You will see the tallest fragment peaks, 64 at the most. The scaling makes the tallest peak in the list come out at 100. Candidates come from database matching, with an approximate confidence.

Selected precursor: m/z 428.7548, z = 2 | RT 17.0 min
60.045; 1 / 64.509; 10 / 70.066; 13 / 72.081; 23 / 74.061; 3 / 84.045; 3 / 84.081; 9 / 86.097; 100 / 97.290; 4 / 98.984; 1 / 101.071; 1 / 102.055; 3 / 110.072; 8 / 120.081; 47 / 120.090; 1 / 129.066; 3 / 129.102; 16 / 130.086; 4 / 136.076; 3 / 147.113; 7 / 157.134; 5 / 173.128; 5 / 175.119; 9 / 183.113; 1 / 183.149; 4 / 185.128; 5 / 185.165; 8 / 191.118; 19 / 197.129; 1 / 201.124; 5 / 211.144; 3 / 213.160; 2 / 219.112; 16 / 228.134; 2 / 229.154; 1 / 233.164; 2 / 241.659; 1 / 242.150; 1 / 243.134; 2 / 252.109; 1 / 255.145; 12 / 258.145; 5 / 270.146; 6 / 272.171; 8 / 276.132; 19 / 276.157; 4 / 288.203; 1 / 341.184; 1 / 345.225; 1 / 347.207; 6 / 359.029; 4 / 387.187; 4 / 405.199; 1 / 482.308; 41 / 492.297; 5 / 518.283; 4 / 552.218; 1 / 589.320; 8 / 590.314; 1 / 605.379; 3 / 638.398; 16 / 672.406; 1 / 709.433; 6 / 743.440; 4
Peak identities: y1 175.119; y2 272.171; y4 482.308; y4++ 241.659; y6 638.398; y7 709.433; b2 219.112; b3 276.132; y2-NH3 255.145; a2 191.118; int AG-CO 101.071; int AG 129.066; int PI-CO 183.149; int VP 197.129; int PI 211.144; int AGV 228.134; imm P 70.066; imm V 72.081; imm L/I 86.097; imm F 120.081
First choice: FAGVPIPR
Certainty: 98%
Modifications: none; Elemental formula: C41H65N11O9; Calculated monoisotopic mass: 855.4967 Da; Bonds covered: 6 of 7; Species: Homo sapiens; Peptide ends: one end was not made by the enzyme

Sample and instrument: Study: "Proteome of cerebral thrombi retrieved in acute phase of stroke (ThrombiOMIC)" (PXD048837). Sample organism: Homo sapiens. Sample conditions: material: cerebral thrombus; clinical group: acute ischemic stroke with large vessel occlusion; treatment: mechanical thrombectomy; extract: gel portion 130-40 kDa, in-gel tryptic digest. Digestion of the proteins employed trypsin. Fragmentation was carried out by HCD, with Q Exactive as the instrument.